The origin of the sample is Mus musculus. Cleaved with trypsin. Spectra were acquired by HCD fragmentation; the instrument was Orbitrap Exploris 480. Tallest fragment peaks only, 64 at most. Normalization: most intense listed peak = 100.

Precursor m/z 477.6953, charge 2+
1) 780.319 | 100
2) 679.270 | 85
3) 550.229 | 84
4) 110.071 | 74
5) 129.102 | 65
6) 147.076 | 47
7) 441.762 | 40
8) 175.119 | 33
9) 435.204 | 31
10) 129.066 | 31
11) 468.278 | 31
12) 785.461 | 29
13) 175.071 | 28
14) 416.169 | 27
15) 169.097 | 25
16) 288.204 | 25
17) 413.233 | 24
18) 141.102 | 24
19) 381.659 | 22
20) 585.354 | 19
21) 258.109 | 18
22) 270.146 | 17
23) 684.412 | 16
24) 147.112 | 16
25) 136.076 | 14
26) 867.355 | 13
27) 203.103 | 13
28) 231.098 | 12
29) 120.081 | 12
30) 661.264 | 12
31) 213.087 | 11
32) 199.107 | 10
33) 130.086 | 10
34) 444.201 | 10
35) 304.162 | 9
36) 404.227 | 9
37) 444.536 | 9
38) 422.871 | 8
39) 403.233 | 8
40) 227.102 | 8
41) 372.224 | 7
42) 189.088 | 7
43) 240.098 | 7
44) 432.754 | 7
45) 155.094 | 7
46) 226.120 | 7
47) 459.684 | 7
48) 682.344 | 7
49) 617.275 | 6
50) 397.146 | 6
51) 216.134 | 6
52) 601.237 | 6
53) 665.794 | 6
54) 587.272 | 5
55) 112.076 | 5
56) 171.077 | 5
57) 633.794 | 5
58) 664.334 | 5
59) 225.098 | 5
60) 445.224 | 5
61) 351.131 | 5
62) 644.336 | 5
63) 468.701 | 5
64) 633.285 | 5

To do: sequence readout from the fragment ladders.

Precursor: m/z 477.6953; charge: 2+; neutral mass: 953.376 Da.

y series, reading in from the C-terminus, initial value water plus a proton (19.018):
y1 175.119: +156.101 = R
y2 304.162: +129.043 = E
y3 435.204: +131.042 = M
y4 550.229: +115.025 = D
y5 679.270: +129.041 = E
y6 780.319: +101.049 = T
y7 867.355: +87.036 = S
Between the last y ion and the whole peptide (MH+): 87.03 = S

Result: SSTEDMER, 953.376 Da (calculated).

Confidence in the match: high
Ions assigned:
- 175.119: y1
- 304.162: y2
- 435.204: y3
- 550.229: y4
- 679.270: y5
- 780.319: y6
- 867.355: y7
- 175.071: b2
- 661.264: y5-H2O
- 381.659: y6-H2O²⁺
- 258.109: b3-H2O
- 147.076: a2